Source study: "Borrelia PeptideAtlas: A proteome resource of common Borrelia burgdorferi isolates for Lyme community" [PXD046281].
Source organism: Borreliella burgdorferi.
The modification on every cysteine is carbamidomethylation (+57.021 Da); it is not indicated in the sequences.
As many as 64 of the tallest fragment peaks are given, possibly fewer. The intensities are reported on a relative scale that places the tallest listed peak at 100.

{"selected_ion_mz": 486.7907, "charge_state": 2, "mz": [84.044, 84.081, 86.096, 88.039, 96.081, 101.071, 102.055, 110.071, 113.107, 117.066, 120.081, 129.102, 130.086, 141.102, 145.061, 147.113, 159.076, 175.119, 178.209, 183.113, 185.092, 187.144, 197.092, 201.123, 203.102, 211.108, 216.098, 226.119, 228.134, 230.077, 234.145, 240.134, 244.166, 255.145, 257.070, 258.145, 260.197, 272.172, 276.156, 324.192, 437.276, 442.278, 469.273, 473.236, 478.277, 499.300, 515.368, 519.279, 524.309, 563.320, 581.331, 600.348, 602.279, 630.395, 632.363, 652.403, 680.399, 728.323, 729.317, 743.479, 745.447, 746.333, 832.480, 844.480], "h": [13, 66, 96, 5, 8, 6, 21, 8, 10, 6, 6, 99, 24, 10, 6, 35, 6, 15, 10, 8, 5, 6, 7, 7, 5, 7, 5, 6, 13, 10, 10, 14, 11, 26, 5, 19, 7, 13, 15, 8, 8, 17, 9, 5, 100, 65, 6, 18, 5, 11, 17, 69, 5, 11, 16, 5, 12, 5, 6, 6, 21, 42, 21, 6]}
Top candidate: LNLIKN[+0.9840]EK
Match probability: 0.99
Alternative assignments: none close
Modifications: deamidation on N6
Calculated monoisotopic mass: 971.5651 Da
Precursor error: +1.7 ppm
Share of listed intensity explained: 52%
Bond coverage: 5 of 7
Residues whose order the peaks leave open: L1-N2, K5-N6
Fragment annotation:
p-NH3^2 478.277
y1-H2O 129.102
L/I immonium 86.096
K-NH3 immonium 84.081
y1 147.113
y1-NH3 130.086
y6 745.447
E immonium 102.055
y2-H2O 258.145
y4 519.279
y5 632.363
y2 276.156
E-H2O immonium 84.044
b2 228.134
b6-NH3 680.399
b4-NH3 437.276
b3-NH3 324.192
b2-NH3 211.108